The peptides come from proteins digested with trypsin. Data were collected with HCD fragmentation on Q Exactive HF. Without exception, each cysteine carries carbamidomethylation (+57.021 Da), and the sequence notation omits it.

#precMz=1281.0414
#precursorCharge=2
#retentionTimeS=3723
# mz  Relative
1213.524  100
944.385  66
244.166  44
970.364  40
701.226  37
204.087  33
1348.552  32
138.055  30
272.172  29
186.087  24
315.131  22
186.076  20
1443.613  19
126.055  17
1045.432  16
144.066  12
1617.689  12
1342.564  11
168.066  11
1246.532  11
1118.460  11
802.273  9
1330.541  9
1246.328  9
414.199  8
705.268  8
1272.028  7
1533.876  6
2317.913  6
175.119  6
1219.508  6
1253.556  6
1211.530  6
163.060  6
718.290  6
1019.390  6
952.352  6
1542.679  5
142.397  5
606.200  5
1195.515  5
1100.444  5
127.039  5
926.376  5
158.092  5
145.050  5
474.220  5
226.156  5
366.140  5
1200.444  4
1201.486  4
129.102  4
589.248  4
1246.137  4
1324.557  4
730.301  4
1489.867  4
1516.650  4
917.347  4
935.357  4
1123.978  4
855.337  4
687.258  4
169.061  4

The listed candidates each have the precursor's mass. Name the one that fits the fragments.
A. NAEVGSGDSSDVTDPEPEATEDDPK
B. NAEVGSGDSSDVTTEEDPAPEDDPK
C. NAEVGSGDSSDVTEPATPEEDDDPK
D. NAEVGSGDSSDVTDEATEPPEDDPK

Candidate C, NAEVGSGDSSDVTEPATPEEDDDPK. The matched b and y ions number 14 for A, 14 for B, 22 for C and 14 for D.

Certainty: very high
Ions assigned: {"y1-H2O": 129.102, "a2": 158.092, "b2-NH3": 169.061, "b2": 186.087, "y2-H2O": 226.156, "y2": 244.166, "b3": 315.131, "b4": 414.199, "y4": 474.220, "y5": 589.248, "internal-PEEDDD": 701.226, "y6": 718.290, "b8": 730.301, "y8-H2O": 926.376, "y8": 944.385, "b11": 1019.390, "y9": 1045.432, "b12-H2O": 1100.444, "b12": 1118.460, "y22++": 1123.978, "y11-H2O": 1195.515, "y11": 1213.524, "b13": 1219.508, "p-H2O++": 1272.028, "y12-H2O": 1324.557, "b14-H2O": 1330.541, "y12": 1342.564, "b14": 1348.552, "y13": 1443.613, "b16": 1516.650, "y14": 1542.679, "b17": 1617.689, "b23": 2317.913}